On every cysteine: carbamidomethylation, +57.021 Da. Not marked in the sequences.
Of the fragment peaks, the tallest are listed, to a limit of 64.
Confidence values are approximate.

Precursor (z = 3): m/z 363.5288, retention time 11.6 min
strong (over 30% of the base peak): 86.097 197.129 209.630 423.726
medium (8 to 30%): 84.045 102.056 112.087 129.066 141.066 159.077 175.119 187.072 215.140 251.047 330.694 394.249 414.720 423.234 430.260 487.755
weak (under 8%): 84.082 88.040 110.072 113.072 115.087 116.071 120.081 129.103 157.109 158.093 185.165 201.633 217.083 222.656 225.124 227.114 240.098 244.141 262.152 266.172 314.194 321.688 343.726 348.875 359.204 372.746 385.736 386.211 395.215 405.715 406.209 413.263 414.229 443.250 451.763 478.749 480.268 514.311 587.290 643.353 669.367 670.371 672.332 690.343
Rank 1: EIGEETVRR - 0.99
Modifications: none
Elemental formula: C44H77N15O17
Calculated mass: 1087.5622 Da
Precursor error: +2.2 ppm
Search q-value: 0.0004
Species: Candidatus Nitrospira
Neutral mass: 1087.565 Da
Interpreted peaks:
175.12,y1
266.17,y4++
330.69,y5++
395.22,y6++
423.73,y7++
480.27,y8++
157.11,y1-H2O
158.09,y1-NH3
314.19,y2-NH3
413.26,y3-NH3
514.31,y4-NH3
643.35,y5-NH3
321.69,y5-H2O++
386.21,y6-H2O++
414.72,y7-H2O++
225.12,b2-H2O
102.06,a1
215.14,a2
159.08,internal-GE-CO
187.07,internal-GE
84.05,imm E-H2O
86.10,imm L/I
112.09,imm R-NH3

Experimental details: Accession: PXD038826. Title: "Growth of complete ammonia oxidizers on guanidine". Taxonomy: Candidatus Nitrospira inopinata. The proteins underwent trypsin digestion. Data were collected with HCD fragmentation on Q Exactive HF.